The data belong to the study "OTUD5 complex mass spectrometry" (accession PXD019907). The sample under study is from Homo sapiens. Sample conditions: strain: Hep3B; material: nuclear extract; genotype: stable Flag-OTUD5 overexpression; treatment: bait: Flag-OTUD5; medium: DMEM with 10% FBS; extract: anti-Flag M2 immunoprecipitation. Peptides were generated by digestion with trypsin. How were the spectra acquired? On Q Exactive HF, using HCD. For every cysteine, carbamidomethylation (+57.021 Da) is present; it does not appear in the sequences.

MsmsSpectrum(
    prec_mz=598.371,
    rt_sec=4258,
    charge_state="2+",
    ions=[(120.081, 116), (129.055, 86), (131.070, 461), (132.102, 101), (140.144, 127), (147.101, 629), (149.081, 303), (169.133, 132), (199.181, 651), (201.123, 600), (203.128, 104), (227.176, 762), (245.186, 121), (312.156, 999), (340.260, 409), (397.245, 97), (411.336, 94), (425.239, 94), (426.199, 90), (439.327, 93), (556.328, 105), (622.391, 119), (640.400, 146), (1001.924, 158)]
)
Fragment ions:
132.102  y1 +L
245.186  y2 +I
556.328  y5 +PVD
227.176  b2 +LL
340.260  b3 +I
439.327  b4 +V
640.400  b6 +SN
622.391  b6-H2O
199.181  a2
411.336  a4
312.156  internal PVD
425.239  internal PVDI
426.199  internal NPVD
Peptide: LLIVSNPVDIL
Chance of being right: 95%
Molecular formula: C56H98N12O16; Monoisotopic mass: 1194.7224 Da; Explained intensity: 57%; Cleavages seen: 6 of 10; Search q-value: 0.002; Stretches of unproven order: S5-N6, P7-D9